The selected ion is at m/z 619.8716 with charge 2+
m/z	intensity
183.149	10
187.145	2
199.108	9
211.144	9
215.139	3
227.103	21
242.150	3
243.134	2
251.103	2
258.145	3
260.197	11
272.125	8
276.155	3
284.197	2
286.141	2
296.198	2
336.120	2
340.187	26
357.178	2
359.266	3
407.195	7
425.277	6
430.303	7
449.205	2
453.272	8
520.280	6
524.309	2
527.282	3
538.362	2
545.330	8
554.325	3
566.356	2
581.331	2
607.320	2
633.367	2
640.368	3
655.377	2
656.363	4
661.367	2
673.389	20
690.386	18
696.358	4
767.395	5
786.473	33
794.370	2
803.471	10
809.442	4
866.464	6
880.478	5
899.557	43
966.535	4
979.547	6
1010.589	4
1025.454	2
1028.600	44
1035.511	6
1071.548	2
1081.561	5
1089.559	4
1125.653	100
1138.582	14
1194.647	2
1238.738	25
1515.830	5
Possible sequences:
  LPELLQDAVLK | 0.99
Modified residues: none; Molecular formula: C57H99N13O17; Mass error: +0.4 ppm; Share of listed intensity explained: 76%; Bonds covered: 9 of 10; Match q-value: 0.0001; Protein match: Deoxyhypusine synthase (DYS1, P38791); Residues: 8-18; Species: Saccharomyces cerevisiae
Peak identities: 260.197 y2+; 359.266 y3+; 430.303 y4+; 545.330 y5+; 673.389 y6+; 786.473 y7+; 899.557 y8+; 1028.600 y9+; 1125.653 y10+; 211.144 b2+; 340.187 b3+; 453.272 b4+; 566.356 b5+; 809.442 b7+; 880.478 b8+; 979.547 b9+; 655.377 y6-H2O+; 656.363 y6-NH3+; 1010.589 y9-H2O+; 554.325 y10-H2O++; 183.149 a2+; 425.277 a4+; 538.362 a5+; 1238.738 precursor+; 199.108 PE-CO internal; 215.139 EL-CO internal; 227.103 PE internal; 242.150 LQ internal; 243.134 EL internal; 284.197 AVL internal; 286.141 DAV internal; 357.178 LQD internal; 581.331 PELLQ internal; 696.358 PELLQD internal

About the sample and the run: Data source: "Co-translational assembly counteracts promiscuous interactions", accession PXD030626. Sample from Saccharomyces cerevisiae. Sample details: material: affinity pull-down eluate. Proteins were subjected to digestion with trypsin. Acquired on Orbitrap Fusion Lumos. Fragment m/z values are singly charged equivalents where a charge could be assigned, and as recorded otherwise.